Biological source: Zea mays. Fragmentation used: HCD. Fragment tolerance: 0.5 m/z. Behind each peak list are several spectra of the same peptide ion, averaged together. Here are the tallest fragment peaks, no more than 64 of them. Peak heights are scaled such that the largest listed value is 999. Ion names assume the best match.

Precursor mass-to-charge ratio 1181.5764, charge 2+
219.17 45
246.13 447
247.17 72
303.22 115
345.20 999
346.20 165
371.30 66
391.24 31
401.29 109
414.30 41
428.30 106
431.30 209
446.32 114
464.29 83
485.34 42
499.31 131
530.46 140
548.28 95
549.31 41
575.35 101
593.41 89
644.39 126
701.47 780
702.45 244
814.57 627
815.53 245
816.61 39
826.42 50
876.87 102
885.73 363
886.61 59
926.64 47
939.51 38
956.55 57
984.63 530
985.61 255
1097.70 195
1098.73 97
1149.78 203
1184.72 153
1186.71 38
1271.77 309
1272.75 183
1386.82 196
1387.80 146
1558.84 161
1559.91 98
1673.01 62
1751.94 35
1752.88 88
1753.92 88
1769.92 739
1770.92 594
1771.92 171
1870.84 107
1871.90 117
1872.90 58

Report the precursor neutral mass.
Mass (neutral) 2361.138 Da, computed as (m/z − 1.00728) × 2.

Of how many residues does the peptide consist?
It contains 22 residues.

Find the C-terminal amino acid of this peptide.
Arginine, symbol R.

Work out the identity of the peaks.
ion	m/z
y2 +QR	303.22
y3 +Q	431.30
y4 +V	530.46
y5 +N	644.39
y6 +G	701.47
y7 +I	814.57
y9 +GI	984.63
y10 +L	1097.70
y11 +S	1184.72
y12 +S	1271.77
y13 +D	1386.82
y15 +GD	1558.84
y16 +N	1673.01
y17 +P	1769.92
y17²⁺	885.73
y18 +T	1870.84
b3 +C[+57.0215]LA	345.20
b5 +FT	593.41
y3-NH3	414.30
y17-H2O	1751.94
y17-NH3	1752.88
b5-H2O	575.35
a2	246.13
a4	464.29
y6 M+1	702.45
y7 M+1	815.53
y9 M+1	985.61
y10 M+1	1098.73
y12 M+1	1272.75
y13 M+1	1387.80
y15 M+1	1559.91
y17-NH3 M+1	1753.92
y17 M+1	1770.92
y18 M+1	1871.90

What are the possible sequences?
1) C[+57.0215]LAFTPNGDDSSLGIIGNVQQR (secure, 98%)

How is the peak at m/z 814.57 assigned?
mz=814.57; ion=y7; description=the last 7 residues (IGNVQQR), charge 1+